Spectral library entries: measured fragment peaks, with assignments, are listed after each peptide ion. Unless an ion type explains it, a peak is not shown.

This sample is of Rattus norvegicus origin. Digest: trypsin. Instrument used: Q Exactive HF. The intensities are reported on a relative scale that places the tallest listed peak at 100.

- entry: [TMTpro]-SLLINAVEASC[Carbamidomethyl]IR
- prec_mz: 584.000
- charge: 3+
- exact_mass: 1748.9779
158.092; 6 y1-NH3
175.119; 8 y1
228.134; 7 internal IN
392.246; 10 b1
477.336; 4 a2
487.320; 4 b2-H2O
505.330; 37 b2
535.264; 12 y4
590.419; 7 a3
606.301; 29 y5
618.415; 100 b3
731.499; 37 b4
735.344; 17 y6
834.414; 6 y7
845.541; 7 b5
Estimated confidence: confident, 99%

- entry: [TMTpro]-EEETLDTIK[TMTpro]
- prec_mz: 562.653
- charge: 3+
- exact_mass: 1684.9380
305.214; 13 whole tag
434.257; 13 b1
451.320; 100 y1
564.404; 28 y2
664.347; 6 a3
665.452; 11 y3
692.342; 40 b3
762.468; 7 y4-H2O
775.379; 38 b4-H2O
780.478; 12 y4
793.389; 24 b4
1021.500; 14 b6
Estimated confidence: confident, 99%

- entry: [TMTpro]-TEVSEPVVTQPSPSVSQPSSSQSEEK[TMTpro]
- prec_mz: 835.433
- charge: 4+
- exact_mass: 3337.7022
169.134; 13 internal PV-CO
197.128; 11 internal PV
305.215; 10 whole tag
451.320; 27 y1
580.362; 18 y2
634.373; 14 b3
703.394; 7 b4-H2O
709.405; 11 y3
721.405; 13 b4
796.437; 28 y4
832.438; 19 b5-H2O
850.448; 100 b5
947.501; 18 b6
1011.527; 8 y6
1046.570; 36 b7
1145.638; 16 b8
1282.645; 56 y9
1374.749; 7 b10
1497.735; 7 y11
1780.888; 13 y14
1964.973; 12 y16
Estimated confidence: confident, 99%

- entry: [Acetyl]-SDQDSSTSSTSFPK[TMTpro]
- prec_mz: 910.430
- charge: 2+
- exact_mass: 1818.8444
227.066; 8 b2-H2O
244.093; 13 internal DQ
305.214; 3 whole tag
355.125; 4 b3-H2O
359.120; 10 internal DQD
373.135; 7 b3
446.152; 2 internal DQDS
451.320; 10 y1
470.152; 6 b4-H2O
471.135; 3 b4-NH3
488.162; 16 b4
547.200; 2 a5
548.373; 100 y2
557.184; 6 b5-H2O
558.166; 2 b5-NH3
575.194; 16 b5
644.216; 6 b6-H2O
695.441; 16 y3
745.264; 6 b7-H2O
782.473; 14 y4
832.295; 4 b8-H2O
883.521; 9 y5
970.553; 9 y6
1057.585; 8 y7
1158.634; 4 y8
1245.666; 2 y9
Estimated confidence: confident, 99%

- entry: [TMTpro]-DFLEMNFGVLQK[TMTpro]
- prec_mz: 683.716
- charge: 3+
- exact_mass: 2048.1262
120.081; 32 immonium F
205.097; 2 internal FG
234.124; 2 internal NF-CO
242.150; 2 internal LQ
246.091; 8 internal MN
262.119; 6 internal NF
305.215; 5 whole tag
319.141; 4 internal NFG
420.241; 9 b1
451.320; 46 y1
561.369; 8 y2-H2O
562.351; 22 y2-NH3
567.310; 21 b2
579.379; 38 y2
652.400; 4 a3
675.435; 3 y3-NH3
680.394; 37 b3
692.463; 40 y3
781.442; 5 a4
791.427; 3 b4-H2O
809.436; 100 b4
848.552; 11 y5
912.482; 2 a5
922.466; 2 b5-H2O
940.477; 31 b5
1026.525; 4 a6
1036.502; 5 b6-H2O
1054.520; 38 b6
1201.588; 16 b7
1241.585; 10 b8-NH3
1258.611; 16 b8
1357.678; 2 b9
Estimated confidence: confident, 99%